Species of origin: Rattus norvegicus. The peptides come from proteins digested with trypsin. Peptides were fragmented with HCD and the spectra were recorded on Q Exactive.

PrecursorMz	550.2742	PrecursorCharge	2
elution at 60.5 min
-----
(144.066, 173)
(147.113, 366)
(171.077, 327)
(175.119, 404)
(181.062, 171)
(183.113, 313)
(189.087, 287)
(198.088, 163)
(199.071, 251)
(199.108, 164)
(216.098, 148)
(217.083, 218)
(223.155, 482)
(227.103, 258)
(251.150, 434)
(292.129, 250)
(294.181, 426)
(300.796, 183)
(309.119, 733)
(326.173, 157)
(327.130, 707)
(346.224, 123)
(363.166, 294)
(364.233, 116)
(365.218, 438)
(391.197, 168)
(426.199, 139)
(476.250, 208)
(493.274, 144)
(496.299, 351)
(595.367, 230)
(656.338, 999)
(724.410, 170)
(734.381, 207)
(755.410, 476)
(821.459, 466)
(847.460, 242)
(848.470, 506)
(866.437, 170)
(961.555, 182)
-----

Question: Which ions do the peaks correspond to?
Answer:
y1: 147.113
y2: 294.181
y3: 365.218
y4: 493.274
y5: 656.338
y6: 755.410
b2: 217.083
y4-NH3: 476.250
y7-NH3: 866.437
b2-H2O: 199.071
b3-H2O: 327.130
b4-H2O: 426.199
a2: 189.087
YQA internal: 363.166
QVY internal: 391.197

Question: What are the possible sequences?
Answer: ESQVYQAFK [secure]
Likely interfering peptide: DTGKTPVEPEVAIHR (3+, m/z 550.29): y1 175.119, y4 496.299, y5 595.367, y6 724.410, y7 821.459